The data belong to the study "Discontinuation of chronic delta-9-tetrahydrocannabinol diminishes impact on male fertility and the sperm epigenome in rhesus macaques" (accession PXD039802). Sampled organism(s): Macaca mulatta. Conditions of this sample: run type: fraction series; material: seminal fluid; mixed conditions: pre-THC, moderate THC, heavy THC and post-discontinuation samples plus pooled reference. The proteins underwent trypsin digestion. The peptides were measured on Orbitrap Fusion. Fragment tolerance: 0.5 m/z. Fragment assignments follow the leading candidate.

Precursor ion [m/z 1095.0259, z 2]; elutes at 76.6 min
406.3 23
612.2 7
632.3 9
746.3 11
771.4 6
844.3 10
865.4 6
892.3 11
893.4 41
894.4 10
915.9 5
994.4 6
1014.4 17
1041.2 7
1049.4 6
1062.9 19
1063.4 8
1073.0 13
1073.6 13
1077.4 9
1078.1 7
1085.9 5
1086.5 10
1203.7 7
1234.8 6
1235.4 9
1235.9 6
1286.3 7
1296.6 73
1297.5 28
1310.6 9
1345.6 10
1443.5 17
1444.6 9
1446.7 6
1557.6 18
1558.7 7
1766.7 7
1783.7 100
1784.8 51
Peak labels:
mz,ion
612.2,y4
844.3,y6
1014.4,y8
1296.6,y11
1443.5,y12
1557.6,y13
1783.7,y15
892.3,y15^2
406.3,b1
632.3,b3
746.3,b4
893.4,b5
1345.6,b10
1446.7,b11
1766.7,y15-17
865.4,a5
1085.9,parent-18^2
894.4,b5 13C
1297.5,y11 13C
1444.6,y12 13C
1558.7,y13 13C
1784.8,y15 13C
Suggested sequence: [TMTpro]-TPENFPNAGLTMNYC[Carbamidomethyl]R
Confidence: confident
Mods: a TMTpro tag on the N-terminus and carbamidomethylation on C15; Calculated mass: 2188.0366 Da; Intensity explained: 76%; Backbone bonds with an ion: 8 of 15; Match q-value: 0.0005; Protein's organism: Macaca mulatta